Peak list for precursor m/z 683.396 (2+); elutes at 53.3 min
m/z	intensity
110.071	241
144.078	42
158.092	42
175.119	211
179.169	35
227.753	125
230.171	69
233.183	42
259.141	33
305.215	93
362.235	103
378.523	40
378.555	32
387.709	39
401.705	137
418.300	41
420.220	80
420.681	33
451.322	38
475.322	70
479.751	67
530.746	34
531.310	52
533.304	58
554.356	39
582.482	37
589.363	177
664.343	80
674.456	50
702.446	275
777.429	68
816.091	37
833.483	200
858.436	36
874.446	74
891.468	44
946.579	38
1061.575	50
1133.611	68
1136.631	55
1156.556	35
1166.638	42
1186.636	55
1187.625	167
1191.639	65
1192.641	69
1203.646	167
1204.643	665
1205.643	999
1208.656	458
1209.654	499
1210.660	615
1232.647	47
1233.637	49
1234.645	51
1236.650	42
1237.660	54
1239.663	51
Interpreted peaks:
175.119: y1
420.220: y4
533.304: y5
664.343: y6
777.429: y7
891.468: y8
362.235: b1
475.322: b2
589.363: b3
702.446: b4
833.483: b5
946.579: b6
158.092: y1-NH3
259.141: y2-NH3
874.446: y8-NH3
674.456: a4
305.215: tag ion
Best match: (+304.21)-GINLMIGSTR
Confidence: 99%
Mods: a TMTpro tag on the N-terminus
Elemental formula: C52[13C]7H105N15[15N]2O17S
Theoretical neutral mass: 1364.7771 Da
Share of listed intensity explained: 24%
Cleavages seen: 7 of 9
Precursor neutral mass: 1364.777 Da
Termini: one end was not made by the enzyme

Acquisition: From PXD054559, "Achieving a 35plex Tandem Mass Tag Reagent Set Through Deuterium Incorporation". The sample was sourced from Homo sapiens. The sample: material: cells. Protease for the digest: trypsin. Dissociation method: HCD.